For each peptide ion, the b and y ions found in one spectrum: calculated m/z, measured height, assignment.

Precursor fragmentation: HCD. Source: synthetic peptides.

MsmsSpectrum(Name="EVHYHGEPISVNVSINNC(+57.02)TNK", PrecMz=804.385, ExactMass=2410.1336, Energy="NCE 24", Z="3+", peakList=[(147.113, 4.0, "y1"), (229.118, 1.0, "b2"), (261.156, 5.0, "y2"), (362.203, 5.0, "y3"), (366.177, 3.0, "b3"), (426.685, 4.0, "b7²⁺"), (432.206, 2.0, "y7²⁺"), (475.212, 14.0, "b8²⁺"), (475.722, 9.0, "y8²⁺"), (522.234, 5.0, "y4"), (525.256, 6.0, "y9²⁺"), (529.241, 2.0, "b4"), (531.754, 17.0, "b9²⁺"), (575.270, 23.0, "b10²⁺"), (582.277, 3.0, "y10²⁺"), (624.804, 13.0, "b11²⁺"), (631.812, 4.0, "y11²⁺"), (636.277, 9.0, "y5"), (666.299, 4.0, "b5"), (675.328, 3.0, "y12²⁺"), (681.826, 76.0, "b12²⁺"), (731.360, 52.0, "b13²⁺"), (731.870, 40.0, "y13²⁺"), (750.320, 38.0, "y6"), (774.876, 13.0, "b14²⁺"), (780.396, 8.0, "y14²⁺"), (831.418, 2.0, "b15²⁺"), (852.363, 25.0, "b7"), (863.404, 25.0, "y7"), (888.439, 4.0, "b16²⁺"), (945.461, 2.0, "b17²⁺"), (949.416, 1.0, "b8"), (950.436, 100.0, "y8"), (1023.489, 2.0, "y18²⁺"), (1025.476, 2.0, "b18²⁺"), (1049.504, 19.0, "y9"), (1062.500, 13.0, "b9"), (1076.000, 2.0, "b19²⁺"), (1133.021, 2.0, "b20²⁺"), (1149.532, 5.0, "b10"), (1163.547, 29.0, "y10"), (1248.601, 8.0, "b11"), (1262.616, 5.0, "y11"), (1349.648, 7.0, "y12"), (1362.644, 4.0, "b12"), (1461.712, 4.0, "b13"), (1462.732, 2.0, "y13")])

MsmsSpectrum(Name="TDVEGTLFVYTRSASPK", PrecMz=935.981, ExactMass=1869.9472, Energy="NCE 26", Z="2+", peakList=[(147.113, 4.0, "y1"), (217.082, 12.0, "b2"), (244.166, 80.0, "y2"), (316.150, 14.0, "b3"), (445.193, 5.0, "b4"), (489.267, 5.0, "y5"), (502.214, 9.0, "b5"), (603.262, 14.0, "b6"), (645.368, 4.0, "y6"), (713.888, 33.0, "y13²⁺"), (716.346, 15.0, "b7"), (746.416, 20.0, "y7"), (778.409, 18.0, "y14²⁺"), (827.944, 100.0, "y15²⁺"), (863.415, 14.0, "b8"), (909.479, 64.0, "y8"), (962.483, 12.0, "b9"), (1008.547, 48.0, "y9"), (1155.616, 52.0, "y10"), (1268.700, 17.0, "y11"), (1426.769, 11.0, "y13"), (1540.764, 5.0, "b14"), (1627.796, 16.0, "b15")])

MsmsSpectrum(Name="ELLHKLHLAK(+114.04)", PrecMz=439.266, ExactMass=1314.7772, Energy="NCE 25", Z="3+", peakList=[(243.134, 78.0, "b2"), (261.156, 23.0, "y1"), (332.193, 25.0, "y2"), (356.218, 10.0, "b3"), (412.261, 9.0, "y6²⁺"), (436.261, 41.0, "b7²⁺"), (445.277, 8.0, "y3"), (480.791, 59.0, "y7²⁺"), (492.803, 35.0, "b8²⁺"), (493.277, 24.0, "b4"), (528.322, 96.0, "b9²⁺"), (537.333, 100.0, "y8²⁺"), (593.875, 4.0, "y9²⁺"), (621.372, 56.0, "b5"), (734.456, 13.0, "b6"), (823.515, 6.0, "y6"), (871.515, 9.0, "b7"), (984.599, 12.0, "b8"), (1055.636, 12.0, "b9")])

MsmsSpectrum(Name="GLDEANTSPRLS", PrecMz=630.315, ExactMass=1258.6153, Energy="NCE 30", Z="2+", peakList=[(171.113, 35.0, "b2"), (219.134, 2.0, "y2"), (286.140, 45.0, "b3"), (375.235, 4.0, "y3"), (415.182, 14.0, "b4"), (472.288, 69.0, "y4"), (486.219, 8.0, "b5"), (559.320, 64.0, "y5"), (600.262, 4.0, "b6"), (660.367, 60.0, "y6"), (701.310, 3.0, "b7"), (774.410, 100.0, "y7"), (788.342, 2.0, "b8"), (845.448, 74.0, "y8"), (974.490, 21.0, "y9"), (1089.517, 37.0, "y10")])

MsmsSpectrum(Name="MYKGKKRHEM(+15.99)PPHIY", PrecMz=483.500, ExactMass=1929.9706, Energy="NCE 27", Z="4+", peakList=[(182.081, 19.0, "y1"), (295.111, 1.0, "b2"), (295.165, 19.0, "y2"), (313.668, 5.0, "y5²⁺"), (432.224, 3.0, "y3"), (435.890, 27.0, "b10³⁺"), (468.241, 17.0, "b11³⁺"), (500.592, 12.0, "b12³⁺"), (503.598, 3.0, "y12³⁺"), (515.292, 3.0, "b8²⁺"), (529.277, 4.0, "y4"), (546.278, 100.0, "b13³⁺"), (583.973, 9.0, "b14³⁺"), (598.287, 1.0, "y9²⁺"), (600.651, 45.0, "y14³⁺"), (608.323, 2.0, "b5"), (626.330, 18.0, "y5"), (653.331, 6.0, "b10²⁺"), (662.335, 1.0, "y10²⁺"), (750.384, 3.0, "b12²⁺"), (754.893, 4.0, "y12²⁺"), (818.914, 10.0, "b13²⁺")])

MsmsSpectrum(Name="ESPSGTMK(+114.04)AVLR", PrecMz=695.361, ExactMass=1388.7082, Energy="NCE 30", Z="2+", peakList=[(175.119, 7.0, "y1"), (217.082, 2.0, "b2"), (288.203, 6.0, "y2"), (387.271, 3.0, "y3"), (416.247, 1.0, "y6²⁺"), (458.309, 9.0, "y4"), (495.282, 2.0, "y8²⁺"), (538.798, 5.0, "y9²⁺"), (587.324, 100.0, "y10²⁺"), (630.840, 8.0, "y11²⁺"), (700.446, 10.0, "y5"), (831.487, 13.0, "y6"), (932.535, 7.0, "y7"), (989.556, 15.0, "y8"), (1076.588, 16.0, "y9"), (1173.641, 10.0, "y10")])

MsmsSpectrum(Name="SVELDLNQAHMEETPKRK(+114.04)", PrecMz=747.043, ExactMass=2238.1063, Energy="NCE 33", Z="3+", peakList=[(187.108, 77.0, "b2"), (261.156, 8.0, "y1"), (316.150, 50.0, "b3"), (321.706, 3.0, "y4²⁺"), (372.230, 4.0, "y5²⁺"), (417.257, 7.0, "y2"), (429.234, 3.0, "b4"), (544.261, 5.0, "b5"), (566.793, 6.0, "y8²⁺"), (635.322, 41.0, "y9²⁺"), (642.405, 38.0, "y4"), (670.841, 24.0, "y10²⁺"), (734.870, 14.0, "y11²⁺"), (743.452, 26.0, "y5"), (791.891, 53.0, "y12²⁺"), (848.433, 58.0, "y13²⁺"), (872.495, 23.0, "y6"), (905.947, 100.0, "y14²⁺"), (962.489, 64.0, "y15²⁺"), (1001.537, 37.0, "y7"), (1027.010, 80.0, "y16²⁺"), (1132.578, 52.0, "y8"), (1269.637, 45.0, "y9"), (1340.674, 23.0, "y10"), (1468.733, 4.0, "y11")])

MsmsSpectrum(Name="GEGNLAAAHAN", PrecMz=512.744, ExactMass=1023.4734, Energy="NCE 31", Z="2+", peakList=[(133.061, 5.0, "y1"), (187.071, 41.0, "b2"), (244.093, 11.0, "b3"), (341.157, 29.0, "y3"), (358.136, 11.0, "b4"), (412.194, 23.0, "y4"), (471.220, 12.0, "b5"), (483.231, 58.0, "y5"), (484.233, 10.0, "y10²⁺"), (554.268, 100.0, "y6"), (667.352, 31.0, "y7"), (781.395, 9.0, "y8"), (821.390, 13.0, "b9"), (838.417, 33.0, "y9")])

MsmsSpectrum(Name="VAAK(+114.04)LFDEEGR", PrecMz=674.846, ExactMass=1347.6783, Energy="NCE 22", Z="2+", peakList=[(175.119, 15.0, "y1"), (232.140, 9.0, "y2"), (242.150, 12.0, "b3"), (361.183, 10.0, "y3"), (484.288, 33.0, "b4"), (490.226, 16.0, "y4"), (554.275, 30.0, "y8²⁺"), (589.794, 100.0, "y9²⁺"), (597.372, 35.0, "b5"), (605.253, 22.0, "y5"), (625.312, 25.0, "y10²⁺"), (744.440, 13.0, "b6"), (752.321, 58.0, "y6"), (865.405, 57.0, "y7"), (1107.543, 13.0, "y8")])

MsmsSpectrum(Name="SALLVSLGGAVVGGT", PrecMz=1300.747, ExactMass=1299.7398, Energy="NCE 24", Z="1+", peakList=[(333.177, 2.0, "y4"), (385.245, 5.0, "b4"), (484.313, 10.0, "b5"), (560.304, 3.0, "y7"), (571.345, 11.0, "b6"), (617.325, 19.0, "y8"), (684.429, 19.0, "b7"), (730.409, 14.0, "y9"), (741.451, 12.0, "b8"), (798.472, 14.0, "b9"), (817.441, 34.0, "y10"), (869.509, 51.0, "b10"), (916.510, 20.0, "y11"), (968.578, 100.0, "b11"), (1029.594, 15.0, "y12"), (1067.646, 96.0, "b12"), (1124.667, 22.0, "b13"), (1142.678, 5.0, "y13"), (1181.689, 19.0, "b14")])

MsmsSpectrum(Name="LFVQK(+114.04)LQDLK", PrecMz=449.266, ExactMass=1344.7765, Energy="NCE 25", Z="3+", peakList=[(147.113, 18.0, "y1"), (260.197, 59.0, "y2"), (261.160, 63.0, "b2"), (308.687, 2.0, "y5²⁺"), (360.228, 9.0, "b3"), (365.716, 4.0, "b5²⁺"), (375.224, 19.0, "y3"), (422.258, 1.0, "b6²⁺"), (429.756, 16.0, "y6²⁺"), (486.287, 12.0, "b7²⁺"), (488.287, 6.0, "b4"), (493.785, 25.0, "y7²⁺"), (503.282, 38.0, "y4"), (543.319, 100.0, "y8²⁺"), (616.366, 42.0, "y5"), (616.854, 53.0, "y9²⁺"), (730.425, 7.0, "b5"), (843.509, 2.0, "b6"), (858.504, 23.0, "y6"), (986.563, 8.0, "y7"), (1086.594, 2.0, "b8")])

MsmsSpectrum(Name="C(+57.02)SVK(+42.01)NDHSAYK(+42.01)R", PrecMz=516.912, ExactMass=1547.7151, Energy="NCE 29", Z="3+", peakList=[(175.119, 6.0, "y1"), (248.070, 16.0, "b2"), (345.224, 1.0, "y2"), (347.138, 5.0, "b3"), (402.212, 11.0, "y6²⁺"), (442.190, 6.0, "b7²⁺"), (459.725, 7.0, "y7²⁺"), (508.288, 11.0, "y3"), (579.325, 14.0, "y4"), (601.799, 100.0, "y9²⁺"), (651.333, 82.0, "y10²⁺"), (666.357, 31.0, "y5"), (694.849, 53.0, "y11²⁺"), (803.416, 6.0, "y6"), (918.443, 4.0, "y7"), (1032.486, 6.0, "y8")])

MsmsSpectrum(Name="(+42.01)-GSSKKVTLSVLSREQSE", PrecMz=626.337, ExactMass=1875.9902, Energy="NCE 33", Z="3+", peakList=[(148.060, 20.0, "y1"), (187.071, 6.0, "b2"), (235.092, 20.0, "y2"), (274.103, 3.0, "b3"), (365.708, 2.0, "b7²⁺"), (402.198, 3.0, "b4"), (422.250, 3.0, "b8²⁺"), (424.709, 4.0, "y7²⁺"), (465.766, 6.0, "b9²⁺"), (515.301, 9.0, "b10²⁺"), (530.293, 9.0, "b5"), (571.843, 1.0, "b11²⁺"), (629.362, 14.0, "b6"), (648.295, 10.0, "y5"), (693.409, 3.0, "b13²⁺"), (730.409, 10.0, "b7"), (735.327, 86.0, "y6"), (757.930, 5.0, "b14²⁺"), (821.960, 14.0, "b15²⁺"), (843.493, 8.0, "b8"), (848.411, 100.0, "y7"), (865.476, 4.0, "b16²⁺"), (930.525, 7.0, "b9"), (947.479, 25.0, "y8"), (1029.594, 3.0, "b10"), (1034.511, 34.0, "y9"), (1147.595, 3.0, "y10")])